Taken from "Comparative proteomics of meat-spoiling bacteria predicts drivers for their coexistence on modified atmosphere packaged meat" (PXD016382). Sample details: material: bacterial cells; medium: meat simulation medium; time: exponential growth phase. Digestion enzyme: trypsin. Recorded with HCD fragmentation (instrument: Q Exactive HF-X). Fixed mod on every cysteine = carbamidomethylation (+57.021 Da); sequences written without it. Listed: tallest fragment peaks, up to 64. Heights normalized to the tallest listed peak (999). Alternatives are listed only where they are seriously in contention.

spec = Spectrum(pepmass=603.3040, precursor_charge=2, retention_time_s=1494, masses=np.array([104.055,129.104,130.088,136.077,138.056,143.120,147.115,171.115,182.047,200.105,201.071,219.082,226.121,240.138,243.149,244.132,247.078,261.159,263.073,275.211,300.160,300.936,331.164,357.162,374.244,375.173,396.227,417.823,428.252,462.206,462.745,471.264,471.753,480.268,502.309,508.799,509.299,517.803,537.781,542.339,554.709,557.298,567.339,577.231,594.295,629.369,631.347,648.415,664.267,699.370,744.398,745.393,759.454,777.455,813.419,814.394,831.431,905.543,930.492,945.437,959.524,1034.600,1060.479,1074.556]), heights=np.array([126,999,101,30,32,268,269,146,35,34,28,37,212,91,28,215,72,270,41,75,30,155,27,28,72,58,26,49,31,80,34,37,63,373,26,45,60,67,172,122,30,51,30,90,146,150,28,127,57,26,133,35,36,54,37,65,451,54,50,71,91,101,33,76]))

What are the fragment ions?
147.12 → y1
261.16 → y2
374.24 → y3
542.34 → y5
629.37 → y6
744.40 → y7
831.43 → y8
959.52 → y9
480.27 → y9^2+
1074.56 → y10
537.78 → y10^2+
247.08 → b2
375.17 → b3
462.21 → b4
577.23 → b5
664.27 → b6
945.44 → b9
129.10 → y1-18
130.09 → y1-17
243.15 → y2-18
244.13 → y2-17
428.25 → y4-17
813.42 → y8-18
471.26 → y9-18^2+
471.75 → y9-17^2+
357.16 → b3-18
219.08 → a2
594.30 → precursor-18^2+
331.16 → internal DKS
396.23 → internal PALN
104.06 → imm M

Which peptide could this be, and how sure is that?
  MDKSDSPALNK: 0.99
Likely also present: AVEKEPYLKK (2+, m/z 602.86): b2 171.12, y2 275.21, b3 300.16, b5 557.30, y5 648.42, y6 777.46, y8 1034.60